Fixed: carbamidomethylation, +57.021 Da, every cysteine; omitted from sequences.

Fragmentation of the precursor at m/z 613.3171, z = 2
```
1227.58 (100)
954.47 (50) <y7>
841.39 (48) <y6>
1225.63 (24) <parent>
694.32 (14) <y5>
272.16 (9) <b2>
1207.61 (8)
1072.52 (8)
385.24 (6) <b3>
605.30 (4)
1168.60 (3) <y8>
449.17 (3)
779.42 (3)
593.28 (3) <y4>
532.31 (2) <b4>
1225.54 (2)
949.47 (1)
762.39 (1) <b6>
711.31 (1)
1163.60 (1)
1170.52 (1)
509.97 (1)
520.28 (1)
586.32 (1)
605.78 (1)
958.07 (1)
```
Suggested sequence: GK(hib)IFTEWMK (probable, 90%)
Modified residues: hydroxyisobutyrylation on K2 | Chemical formula: C58H88N12O15S | Monoisotopic mass: 1224.6213 Da | Error: -1.3 ppm | Bond coverage: 6 of 8 | Order taken from the database: W7-K9

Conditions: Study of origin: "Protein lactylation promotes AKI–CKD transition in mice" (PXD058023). Species: Mus musculus. Recorded for this sample: material: kidney. The enzyme used for digestion was trypsin. MS instrument: timsTOF Pro. These are deconvoluted peaks, so an ion of higher charge, the precursor included, can appear at its 1+ m/z.